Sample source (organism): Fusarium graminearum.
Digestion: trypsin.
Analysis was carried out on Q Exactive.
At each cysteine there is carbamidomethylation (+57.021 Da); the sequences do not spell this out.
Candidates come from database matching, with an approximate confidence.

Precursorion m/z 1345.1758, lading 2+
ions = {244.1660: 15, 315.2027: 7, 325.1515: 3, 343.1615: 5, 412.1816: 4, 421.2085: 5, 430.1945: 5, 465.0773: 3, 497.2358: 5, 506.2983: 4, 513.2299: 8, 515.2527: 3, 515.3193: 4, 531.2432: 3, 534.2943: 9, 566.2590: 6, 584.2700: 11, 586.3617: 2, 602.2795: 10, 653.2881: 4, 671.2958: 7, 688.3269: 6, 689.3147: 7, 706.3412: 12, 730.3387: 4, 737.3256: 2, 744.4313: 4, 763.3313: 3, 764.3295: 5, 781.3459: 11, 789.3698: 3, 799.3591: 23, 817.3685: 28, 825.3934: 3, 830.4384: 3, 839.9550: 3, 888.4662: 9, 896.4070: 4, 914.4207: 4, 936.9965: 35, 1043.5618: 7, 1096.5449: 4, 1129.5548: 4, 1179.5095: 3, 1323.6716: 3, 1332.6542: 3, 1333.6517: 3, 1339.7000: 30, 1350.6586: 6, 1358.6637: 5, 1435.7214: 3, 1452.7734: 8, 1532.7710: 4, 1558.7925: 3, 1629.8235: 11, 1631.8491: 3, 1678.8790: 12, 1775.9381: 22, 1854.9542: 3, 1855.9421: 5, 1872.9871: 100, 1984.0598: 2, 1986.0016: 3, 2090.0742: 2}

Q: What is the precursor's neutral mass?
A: 2688.337 Da; that is (m/z − 1.00728) times 2.

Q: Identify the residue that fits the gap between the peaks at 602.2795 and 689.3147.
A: Delta = 87.0352; match: serine (S) (residue mass 87.0320).

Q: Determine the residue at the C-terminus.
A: Lysine [K].

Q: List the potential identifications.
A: SPTGSTASQPPPELPAQGNQSAASLAPK
Conf.: near certain
Also possible: -

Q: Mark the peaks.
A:
244.1660: y2
315.2027: y3
325.1515: b4-H2O
343.1615: b4
412.1816: b5-H2O
421.2085: internal-PPPE
430.1945: b5
513.2299: b6-H2O
515.3193: y5
531.2432: b6
534.2943: internal-PPPEL
584.2700: b7-H2O
586.3617: y6
602.2795: b7
671.2958: b8-H2O
689.3147: b8
744.4313: y8
799.3591: b9-H2O
817.3685: b9
839.9550: y17^2+
888.4662: y18^2+
896.4070: b10-H2O
914.4207: b10
936.9965: y19^2+
1043.5618: y11
1332.6542: b14-H2O
1333.6517: b14-H2O isotope
1339.7000: y14
1350.6586: b14
1452.7734: y15
1678.8790: y17
1775.9381: y18
1854.9542: y19-H2O
1855.9421: y19-NH3
1872.9871: y19

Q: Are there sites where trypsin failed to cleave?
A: Missed sites: 0.